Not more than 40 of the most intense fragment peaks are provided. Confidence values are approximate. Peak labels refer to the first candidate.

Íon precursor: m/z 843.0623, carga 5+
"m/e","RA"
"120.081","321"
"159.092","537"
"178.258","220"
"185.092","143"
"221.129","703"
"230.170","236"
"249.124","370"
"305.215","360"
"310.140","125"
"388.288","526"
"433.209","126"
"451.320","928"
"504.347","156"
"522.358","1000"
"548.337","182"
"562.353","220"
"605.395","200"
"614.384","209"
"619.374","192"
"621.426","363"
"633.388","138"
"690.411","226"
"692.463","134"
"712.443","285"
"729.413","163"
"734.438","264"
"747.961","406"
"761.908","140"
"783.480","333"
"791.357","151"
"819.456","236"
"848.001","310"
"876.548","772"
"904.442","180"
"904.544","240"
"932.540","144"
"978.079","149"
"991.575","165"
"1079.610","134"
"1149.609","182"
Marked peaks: {"451.320": "y1 +K(tmtpro)", "522.358": "y2 +A", "621.426": "y3 +V", "692.463": "y4 +A", "876.548": "y6 +PS", "991.575": "y7 +D", "712.443": "y8²⁺ +K(tmtpro)", "747.961": "y9²⁺ +A", "783.480": "y10²⁺ +A", "848.001": "y11²⁺ +E", "904.544": "y12²⁺ +L", "978.079": "y13²⁺ +F", "249.124": "b2 +TF", "504.347": "y2-H2O", "433.209": "b4-H2O", "791.357": "b7-H2O", "904.442": "b8-H2O", "221.129": "a2", "185.092": "internal PS", "548.337": "internal K(tmtpro)D", "562.353": "internal K(tmtpro)E", "605.395": "internal TAK(tmtpro)", "619.374": "internal AK(tmtpro)D", "633.388": "internal AK(tmtpro)E", "690.411": "internal AAK(tmtpro)D", "734.438": "internal ETAK(tmtpro)", "120.081": "imm. F", "159.092": "imm. W", "305.215": "whole tag"}
Likeliest peptide: TFTTQETITNAETAK(tmtpro)EWFLEAAK(tmtpro)DPSAVAK(tmtpro), fairly high, 90%
Modified residues: a TMTpro tag on K15, a TMTpro tag on K23 and a TMTpro tag on K30
Elemental formula: C171[13C]21H303N39[15N]6O59
Monoisotopic mass: 4210.2619 Da
Mass error: +3.1 ppm
Explained intensity: 80%
Bonds covered: 13 of 29
Observed mass: 4210.275 Da
Residues the ladder does not order: T1-F2, T3-W17, P25-S26

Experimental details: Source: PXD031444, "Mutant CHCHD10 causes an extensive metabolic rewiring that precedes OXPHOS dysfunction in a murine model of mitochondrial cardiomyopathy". The sample material stems from Mus musculus. Recorded for this sample: material: heart. The protease here was trypsin. Acquisition details: instrument Orbitrap Fusion Lumos, fragmentation HCD.